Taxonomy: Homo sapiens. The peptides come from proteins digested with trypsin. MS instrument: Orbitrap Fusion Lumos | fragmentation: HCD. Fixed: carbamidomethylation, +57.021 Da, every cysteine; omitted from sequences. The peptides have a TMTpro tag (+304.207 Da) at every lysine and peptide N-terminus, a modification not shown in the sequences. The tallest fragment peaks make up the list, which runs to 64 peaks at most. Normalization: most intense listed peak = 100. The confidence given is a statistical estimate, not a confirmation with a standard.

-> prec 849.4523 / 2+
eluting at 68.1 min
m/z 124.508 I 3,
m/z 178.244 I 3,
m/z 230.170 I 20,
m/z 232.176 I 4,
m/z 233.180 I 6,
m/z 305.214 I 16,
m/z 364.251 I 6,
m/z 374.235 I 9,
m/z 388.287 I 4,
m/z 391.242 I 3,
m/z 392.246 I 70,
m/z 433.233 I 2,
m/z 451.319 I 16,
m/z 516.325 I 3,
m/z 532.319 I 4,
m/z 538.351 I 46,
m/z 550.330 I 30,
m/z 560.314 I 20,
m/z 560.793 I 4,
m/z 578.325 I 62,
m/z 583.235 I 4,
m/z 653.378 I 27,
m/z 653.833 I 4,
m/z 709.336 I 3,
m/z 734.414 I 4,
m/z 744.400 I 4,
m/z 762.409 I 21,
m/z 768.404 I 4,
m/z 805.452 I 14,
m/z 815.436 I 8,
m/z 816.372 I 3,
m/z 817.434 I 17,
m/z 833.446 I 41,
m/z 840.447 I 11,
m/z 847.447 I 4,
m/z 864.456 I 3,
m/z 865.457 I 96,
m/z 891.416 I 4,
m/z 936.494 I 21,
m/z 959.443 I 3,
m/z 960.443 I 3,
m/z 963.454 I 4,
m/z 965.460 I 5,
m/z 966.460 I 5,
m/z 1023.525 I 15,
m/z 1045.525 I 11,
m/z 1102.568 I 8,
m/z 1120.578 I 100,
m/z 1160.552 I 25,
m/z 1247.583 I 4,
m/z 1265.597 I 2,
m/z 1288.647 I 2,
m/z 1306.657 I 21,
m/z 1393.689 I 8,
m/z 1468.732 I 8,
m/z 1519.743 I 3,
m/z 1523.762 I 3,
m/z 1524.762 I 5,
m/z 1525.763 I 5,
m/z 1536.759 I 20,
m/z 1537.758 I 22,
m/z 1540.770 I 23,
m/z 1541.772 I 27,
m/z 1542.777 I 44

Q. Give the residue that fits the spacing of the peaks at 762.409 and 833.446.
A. The step is 71.037; alanine (A) has residue mass 71.037 and matches it.

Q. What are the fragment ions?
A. 451.319 is y(1) +K | 538.351 is y(2) +S | 653.378 is y(3) +D | 768.404 is y(4) +D | 865.457 is y(5) +P | 433.233 is y(5)++ | 936.494 is y(6) +A | 1023.525 is y(7) +S | 1120.578 is y(8) +P | 560.793 is y(8)++ | 1306.657 is y(9) +W | 653.833 is y(9)++ | 392.246 is b(1) +S | 578.325 is b(2) +W | 762.409 is b(4) +PS | 833.446 is b(5) +A | 1045.525 is b(7) +PD | 1160.552 is b(8) +D | 1247.583 is b(9) +S | 847.447 is y(5)-H2O | 1102.568 is y(8)-H2O | 1288.647 is y(9)-H2O | 560.314 is b(2)-H2O | 744.400 is b(4)-H2O | 815.436 is b(5)-H2O | 364.251 is a(1) | 550.330 is a(2) | 734.414 is a(4) | 805.452 is a(5) | 840.447 is precursor-H2O++ | 583.235 is internal PSAPDD | 305.214 is cleaved tag

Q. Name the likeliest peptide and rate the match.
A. SWPSAPDDSK
Posterior probability: 0.99

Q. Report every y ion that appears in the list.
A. y1, y2, y3, y4, y5, y6, y7, y8 and y9.

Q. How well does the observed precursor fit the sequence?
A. Against the calculated m/z of 849.4531, the error is -1.0 ppm.